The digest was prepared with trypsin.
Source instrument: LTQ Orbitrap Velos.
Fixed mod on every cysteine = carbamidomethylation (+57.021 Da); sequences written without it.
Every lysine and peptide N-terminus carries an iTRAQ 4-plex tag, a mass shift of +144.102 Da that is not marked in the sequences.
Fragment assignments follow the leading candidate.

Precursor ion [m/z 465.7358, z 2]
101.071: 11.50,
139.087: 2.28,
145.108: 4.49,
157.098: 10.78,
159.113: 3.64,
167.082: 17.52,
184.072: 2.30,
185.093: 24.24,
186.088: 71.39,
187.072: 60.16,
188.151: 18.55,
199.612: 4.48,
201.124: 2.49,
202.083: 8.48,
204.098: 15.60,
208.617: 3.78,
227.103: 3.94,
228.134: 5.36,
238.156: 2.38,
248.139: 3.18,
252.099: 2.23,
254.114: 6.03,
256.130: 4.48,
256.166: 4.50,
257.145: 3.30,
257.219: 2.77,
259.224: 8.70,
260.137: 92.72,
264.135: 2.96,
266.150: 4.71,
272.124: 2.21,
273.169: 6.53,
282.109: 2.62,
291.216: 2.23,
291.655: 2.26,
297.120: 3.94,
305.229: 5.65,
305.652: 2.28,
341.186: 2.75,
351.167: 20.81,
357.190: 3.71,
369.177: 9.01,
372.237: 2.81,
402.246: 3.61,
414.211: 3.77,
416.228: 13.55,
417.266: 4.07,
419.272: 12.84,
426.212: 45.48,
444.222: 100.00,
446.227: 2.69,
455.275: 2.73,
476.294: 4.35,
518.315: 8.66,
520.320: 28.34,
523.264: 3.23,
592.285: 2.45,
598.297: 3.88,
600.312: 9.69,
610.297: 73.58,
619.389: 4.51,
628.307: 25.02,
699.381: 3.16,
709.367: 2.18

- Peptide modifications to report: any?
  Nope.

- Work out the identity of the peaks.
  204.10 y(2) +QG | 260.14 b(1) +D | 357.19 b(2) +P | 444.22 b(3) +S | 628.31 b(5) +PS | 186.09 y(2)-H2O | 187.07 y(2)-NH3 | 426.21 b(3)-H2O | 523.26 b(4)-H2O | 610.30 b(5)-H2O | 709.37 b(6)-H2O | 416.23 a(3) | 600.31 a(5) | 157.10 internal PS-CO | 167.08 internal PS-H2O | 185.09 internal PS | 228.13 internal VQ | 254.11 internal SPS-H2O | 272.12 internal SPS | 369.18 internal PSPS | 101.07 imm. Q | 145.11 whole tag

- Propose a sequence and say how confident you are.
  DPSPSVQG (confident)